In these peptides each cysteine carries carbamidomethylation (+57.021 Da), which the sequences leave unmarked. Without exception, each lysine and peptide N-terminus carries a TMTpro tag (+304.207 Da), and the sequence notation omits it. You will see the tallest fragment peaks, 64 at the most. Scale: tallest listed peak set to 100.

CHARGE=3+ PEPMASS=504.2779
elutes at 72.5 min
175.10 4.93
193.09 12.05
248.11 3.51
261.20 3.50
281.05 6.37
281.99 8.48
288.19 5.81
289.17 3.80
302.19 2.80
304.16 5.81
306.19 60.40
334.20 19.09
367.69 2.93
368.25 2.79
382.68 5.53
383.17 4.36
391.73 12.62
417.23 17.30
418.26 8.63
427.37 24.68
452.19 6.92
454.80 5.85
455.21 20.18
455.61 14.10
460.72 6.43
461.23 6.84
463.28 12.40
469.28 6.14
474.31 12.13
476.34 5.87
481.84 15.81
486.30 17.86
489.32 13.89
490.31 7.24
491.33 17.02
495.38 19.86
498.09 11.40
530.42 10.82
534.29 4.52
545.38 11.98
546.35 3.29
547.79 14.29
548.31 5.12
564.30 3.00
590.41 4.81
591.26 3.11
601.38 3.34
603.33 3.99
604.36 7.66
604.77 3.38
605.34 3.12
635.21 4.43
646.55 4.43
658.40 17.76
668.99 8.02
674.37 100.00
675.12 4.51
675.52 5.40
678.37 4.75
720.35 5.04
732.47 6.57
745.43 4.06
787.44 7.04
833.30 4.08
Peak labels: 175.10 y1; 304.16 y2; 417.23 y3; 427.37 b6(2+); 455.61 b7(2+); 489.32 y9(2+); 491.33 b8(2+); 530.42 y4; 534.29 b3; 547.79 b9(2+); 601.38 y5; 635.21 b4; 658.40 y6; 668.99 b11(2+)
Candidate peptides:
1. DGGTFAGALIER, 90%
Chemical formula: C60[13C]7H108N16[15N]2O21; Precursor error: +0.4 ppm; Protein match: Desferrioxamine E biosynthesis protein DesD, Siderophore synthetase superfamily, group C, Siderophore synthetase component, ligase (KY5_2924, A0A291Q8I5); Taxon: Streptomyces formicae; Order taken from the database: D1-G3, F5-A6

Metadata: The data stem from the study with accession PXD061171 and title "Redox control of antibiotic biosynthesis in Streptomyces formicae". The sample was prepared from Streptomyces formicae. Conditions of this sample: material: whole-cell biomass; medium: SFM agar; time: 5 days growth. The proteins underwent trypsin digestion. Mass spectrometer: Orbitrap Eclipse. Fragmentation method: CID. Fragment tolerance: 0.5 m/z.